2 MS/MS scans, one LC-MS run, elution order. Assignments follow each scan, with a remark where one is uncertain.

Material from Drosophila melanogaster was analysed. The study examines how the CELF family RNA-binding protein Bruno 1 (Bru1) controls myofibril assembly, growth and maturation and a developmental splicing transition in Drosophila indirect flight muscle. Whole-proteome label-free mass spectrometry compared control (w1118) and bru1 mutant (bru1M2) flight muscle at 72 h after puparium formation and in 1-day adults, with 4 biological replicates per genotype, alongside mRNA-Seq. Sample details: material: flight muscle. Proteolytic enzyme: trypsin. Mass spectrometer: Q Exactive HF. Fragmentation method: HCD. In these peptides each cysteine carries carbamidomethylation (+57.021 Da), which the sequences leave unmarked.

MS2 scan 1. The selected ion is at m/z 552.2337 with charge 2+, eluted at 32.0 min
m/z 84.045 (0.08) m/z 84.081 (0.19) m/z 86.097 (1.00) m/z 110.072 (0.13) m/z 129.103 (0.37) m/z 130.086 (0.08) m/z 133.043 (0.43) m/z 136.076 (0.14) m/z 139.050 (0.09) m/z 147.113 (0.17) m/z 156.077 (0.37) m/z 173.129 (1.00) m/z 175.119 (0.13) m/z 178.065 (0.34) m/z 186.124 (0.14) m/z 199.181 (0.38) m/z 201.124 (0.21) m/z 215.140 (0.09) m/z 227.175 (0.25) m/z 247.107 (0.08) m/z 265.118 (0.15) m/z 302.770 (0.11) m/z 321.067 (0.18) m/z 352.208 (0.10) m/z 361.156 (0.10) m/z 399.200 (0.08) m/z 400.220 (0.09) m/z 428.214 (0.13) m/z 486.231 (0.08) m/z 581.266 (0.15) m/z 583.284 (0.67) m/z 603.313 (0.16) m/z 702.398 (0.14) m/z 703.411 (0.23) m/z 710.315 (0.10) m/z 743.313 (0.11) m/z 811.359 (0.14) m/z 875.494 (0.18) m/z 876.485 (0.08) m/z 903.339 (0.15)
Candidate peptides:
- EYTEENYR (confidence 80%)
Fragment matches: imm E-H2O at 84.05; imm Y at 136.08; y1 at 175.12; a2 at 265.12; y4 at 581.27; y5 at 710.32; y6 at 811.36

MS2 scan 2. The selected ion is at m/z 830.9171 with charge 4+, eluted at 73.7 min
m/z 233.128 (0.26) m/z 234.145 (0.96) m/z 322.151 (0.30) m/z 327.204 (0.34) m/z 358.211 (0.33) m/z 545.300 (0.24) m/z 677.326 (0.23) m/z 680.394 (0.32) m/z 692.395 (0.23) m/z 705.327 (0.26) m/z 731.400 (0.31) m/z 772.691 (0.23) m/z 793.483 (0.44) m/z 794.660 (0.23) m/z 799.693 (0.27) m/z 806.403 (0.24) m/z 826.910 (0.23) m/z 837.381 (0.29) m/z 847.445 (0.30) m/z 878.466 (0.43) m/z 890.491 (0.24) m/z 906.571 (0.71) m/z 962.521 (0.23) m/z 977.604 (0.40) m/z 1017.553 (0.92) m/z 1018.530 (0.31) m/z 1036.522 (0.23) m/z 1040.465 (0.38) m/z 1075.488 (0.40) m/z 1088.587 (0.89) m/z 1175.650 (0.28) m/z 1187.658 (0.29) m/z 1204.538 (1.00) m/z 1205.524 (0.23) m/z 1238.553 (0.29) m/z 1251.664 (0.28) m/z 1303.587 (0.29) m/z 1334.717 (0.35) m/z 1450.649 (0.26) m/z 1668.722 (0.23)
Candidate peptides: none found